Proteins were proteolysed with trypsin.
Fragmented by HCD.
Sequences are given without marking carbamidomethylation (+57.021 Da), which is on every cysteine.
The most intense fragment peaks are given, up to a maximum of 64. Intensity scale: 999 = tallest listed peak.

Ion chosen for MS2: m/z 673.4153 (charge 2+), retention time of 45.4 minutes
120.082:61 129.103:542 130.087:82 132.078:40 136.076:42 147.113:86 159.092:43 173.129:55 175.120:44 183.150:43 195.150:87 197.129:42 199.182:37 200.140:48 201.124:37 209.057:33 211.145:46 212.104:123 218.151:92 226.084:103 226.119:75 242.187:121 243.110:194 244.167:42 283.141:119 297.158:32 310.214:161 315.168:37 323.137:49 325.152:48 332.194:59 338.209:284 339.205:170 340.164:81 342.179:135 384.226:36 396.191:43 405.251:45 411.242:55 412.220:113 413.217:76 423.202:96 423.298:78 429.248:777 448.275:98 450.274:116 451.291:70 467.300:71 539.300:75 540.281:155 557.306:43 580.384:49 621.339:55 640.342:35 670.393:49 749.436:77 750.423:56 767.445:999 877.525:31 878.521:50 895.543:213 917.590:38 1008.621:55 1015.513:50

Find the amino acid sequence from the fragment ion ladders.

Given a precursor m/z of 673.4153 and a charge of 2+, the neutral mass equals 1344.816 Da.

y ions in order from the C-terminus, measured from water plus a proton (19.018):
y1 147.113: +128.095 = K
y2 218.151: +71.038 = A
y3 332.194: +114.043 = N
y4 429.248: +97.054 = P
y5 557.306: +128.058 = Q
y6 670.393: +113.087 = L/I
y7 767.445: +97.052 = P
y8 895.543: +128.098 = K
y9 1008.621: +113.078 = L/I
What is left from the last y ion to MH+: 337.20 = unidentified residues

The b series is read from the N-terminus and starts from a proton (1.007):
b ion 338.209: +337.202 = unidentified residues
b ion 451.291: +113.082 = L/I
b ion 917.590: +466.299 = unidentified residues

Reading, N- to C-terminus: [gap 337.202]LKPLQPNAK (unresolved stretches are given as masses). L = Leu or Ile.

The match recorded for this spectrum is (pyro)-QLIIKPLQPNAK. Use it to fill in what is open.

The gap of 337.202 is (pyro)-QLI, calculated 337.200.
Total: 1344.813 Da calculated, 1344.816 Da from the precursor.

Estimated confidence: confident, 99%
Assignments:
147.11  y1 +K
218.15  y2 +A
332.19  y3 +N
429.25  y4 +P
557.31  y5 +Q
670.39  y6 +L
767.45  y7 +P
384.23  y7++
895.54  y8 +K
448.28  y8++
1008.62  y9 +I
338.21  b3 +(pyro)-QLI
451.29  b4 +I
917.59  b8
129.10  y1-H2O
130.09  y1-NH3
200.14  y2-H2O
201.12  y2-NH3
315.17  y3-NH3
412.22  y4-NH3
540.28  y5-NH3
750.42  y7-NH3
878.52  y8-NH3
197.13  a2
310.21  a3
423.30  a4
183.15  PL-CO internal
211.15  PL internal
212.10  PN internal
226.12  QP internal
242.19  IK internal
283.14  PNA internal
339.21  PLQ internal
340.16  QPN internal
467.30  KPLQ internal
621.34  PLQPNA internal